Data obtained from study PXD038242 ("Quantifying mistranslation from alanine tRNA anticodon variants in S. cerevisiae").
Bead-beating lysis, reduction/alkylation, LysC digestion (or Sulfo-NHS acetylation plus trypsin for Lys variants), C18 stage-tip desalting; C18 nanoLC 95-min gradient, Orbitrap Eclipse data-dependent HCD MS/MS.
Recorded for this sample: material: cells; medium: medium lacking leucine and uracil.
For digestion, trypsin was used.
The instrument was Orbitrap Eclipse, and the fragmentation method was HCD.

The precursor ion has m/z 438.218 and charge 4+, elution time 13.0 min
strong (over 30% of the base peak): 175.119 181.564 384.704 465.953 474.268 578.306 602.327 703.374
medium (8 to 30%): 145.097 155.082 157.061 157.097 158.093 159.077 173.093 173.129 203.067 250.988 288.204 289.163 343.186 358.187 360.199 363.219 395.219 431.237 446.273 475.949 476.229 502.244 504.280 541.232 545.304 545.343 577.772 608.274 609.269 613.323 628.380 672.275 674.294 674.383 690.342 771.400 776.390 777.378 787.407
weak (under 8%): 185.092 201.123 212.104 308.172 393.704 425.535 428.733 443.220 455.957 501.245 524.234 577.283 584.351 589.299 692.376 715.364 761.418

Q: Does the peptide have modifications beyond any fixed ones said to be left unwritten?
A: Affirmative: acetylation on K4.

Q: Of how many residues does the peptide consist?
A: The peptide is 15 residues long.

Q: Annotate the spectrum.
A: y1 = 175.119 | y2 = 289.163 | y3 = 360.199 | y4 = 431.237 | y5 = 578.306 | y6 = 715.364 | y6++ = 358.187 | y7++ = 393.704 | y1-NH3 = 158.093 | y10-H2O++ = 577.283 | b10-H2O++ = 577.772 | a2 = 173.093

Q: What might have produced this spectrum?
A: EAAK[+42.0106]HQQEAHFAANR
Estimated probability: 0.90
Other candidates: [+42.0106]-EAAKHQQEAHFAANR - 0.05

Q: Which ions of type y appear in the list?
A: y1, y2, y3, y4, y5, y6 and y7.

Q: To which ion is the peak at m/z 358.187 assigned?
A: The identity of the m/z 358.187 peak is y6++: the last 6 residues (HFAANR), charge 2+.

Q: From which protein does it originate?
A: GLC7-interacting protein 3 (GIP3, Q03016), residues 366 to 380.